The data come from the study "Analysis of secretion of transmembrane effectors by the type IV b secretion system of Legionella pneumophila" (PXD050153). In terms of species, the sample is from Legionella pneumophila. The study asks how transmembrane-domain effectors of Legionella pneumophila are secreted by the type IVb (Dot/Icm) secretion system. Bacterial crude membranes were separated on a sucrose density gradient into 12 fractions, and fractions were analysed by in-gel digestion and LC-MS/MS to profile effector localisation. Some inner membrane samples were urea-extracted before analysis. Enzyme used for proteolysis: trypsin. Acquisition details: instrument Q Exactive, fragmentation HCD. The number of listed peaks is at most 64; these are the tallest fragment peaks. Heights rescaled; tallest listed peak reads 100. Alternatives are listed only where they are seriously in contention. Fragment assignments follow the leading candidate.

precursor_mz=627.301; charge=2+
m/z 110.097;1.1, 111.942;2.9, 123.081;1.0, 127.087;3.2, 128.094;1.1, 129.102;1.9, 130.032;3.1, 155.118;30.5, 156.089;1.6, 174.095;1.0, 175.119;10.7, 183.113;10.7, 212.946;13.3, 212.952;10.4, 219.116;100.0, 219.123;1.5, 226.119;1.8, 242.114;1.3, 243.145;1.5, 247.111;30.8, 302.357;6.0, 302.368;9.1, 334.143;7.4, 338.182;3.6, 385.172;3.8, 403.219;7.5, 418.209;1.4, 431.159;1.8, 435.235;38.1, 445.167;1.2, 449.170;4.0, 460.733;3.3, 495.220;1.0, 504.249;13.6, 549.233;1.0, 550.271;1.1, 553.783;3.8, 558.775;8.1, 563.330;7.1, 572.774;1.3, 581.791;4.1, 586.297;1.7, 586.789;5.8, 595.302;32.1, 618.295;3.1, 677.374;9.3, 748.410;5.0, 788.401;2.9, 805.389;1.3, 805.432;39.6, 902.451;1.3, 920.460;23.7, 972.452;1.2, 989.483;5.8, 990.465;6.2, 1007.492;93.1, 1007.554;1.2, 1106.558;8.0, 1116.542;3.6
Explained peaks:
- 175.119: y1 +R
- 338.182: y2 +Y
- 435.235: y3 +P
- 563.330: y4 +K
- 677.374: y5 +N
- 748.410: y6 +A
- 805.432: y7 +G
- 403.219: y7^2
- 920.460: y8 +D
- 460.733: y8^2
- 1007.492: y9 +S
- 504.249: y9^2
- 1106.558: y10 +V
- 553.783: y10^2
- 247.111: b2 +M[+15.9949]V
- 334.143: b3 +S
- 449.170: b4 +D
- 418.209: y3-NH3
- 788.401: y7-NH3
- 902.451: y8-H2O
- 989.483: y9-H2O
- 990.465: y9-NH3
- 183.113: b2-CH4SO
- 385.172: b4-CH4SO
- 431.159: b4-H2O
- 219.116: a2
- 595.302: parent-CH4SO^2
- 618.295: parent-H2O^2
- 243.145: internal NK
Assignment: M[+15.9949]VSDGANKPYR (0.99)
Chemical formula: C52H84N16O18S; Calculated mass: 1252.5870 Da; Share of listed intensity explained: 80%; Bond coverage: 10 of 10; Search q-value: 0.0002; From protein: NADH-quinone oxidoreductase subunit D (nuoD, Q5ZRU1); Measured neutral mass: 1252.587 Da; Peptide ends: one end was not made by the enzyme; Order not shown by the fragments: none